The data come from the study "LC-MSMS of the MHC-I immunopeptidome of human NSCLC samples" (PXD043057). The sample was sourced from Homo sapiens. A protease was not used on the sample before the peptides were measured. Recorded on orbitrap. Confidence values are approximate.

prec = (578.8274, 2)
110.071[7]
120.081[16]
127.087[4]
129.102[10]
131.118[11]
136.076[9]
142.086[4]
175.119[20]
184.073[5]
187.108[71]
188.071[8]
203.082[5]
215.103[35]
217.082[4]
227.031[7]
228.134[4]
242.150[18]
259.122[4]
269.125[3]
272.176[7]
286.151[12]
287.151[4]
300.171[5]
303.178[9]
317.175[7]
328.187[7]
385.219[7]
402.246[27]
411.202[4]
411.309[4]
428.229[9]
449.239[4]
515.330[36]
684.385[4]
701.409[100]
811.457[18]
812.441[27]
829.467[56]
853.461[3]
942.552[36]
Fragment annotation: y(1) 175.119, a(2) 187.108, b(2) 215.103, internal VQ 228.134, internal LQ 242.150, internal WI-CO 272.176, y(2)-NH3 286.151, internal WI 300.171, y(2) 303.178, b(3) 328.187, y(3)-NH3 385.219, y(3) 402.246, internal LQW 428.229, y(4) 515.330, y(5)-NH3 684.385, y(5) 701.409, y(6)-NH3 812.441, y(6) 829.467, y(7) 942.552
Possible peptides:
1) DVLQWIVQR [0.99]
Elemental formula: C53H85N15O14; Theoretical neutral mass: 1155.6400 Da; Precursor mass error: +0.2 ppm; Matched intensity: 78%; Bonds covered: 7 of 8; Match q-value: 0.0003; Organism: Homo sapiens; Measured neutral mass: 1155.640 Da; Order taken from the database: D1-V2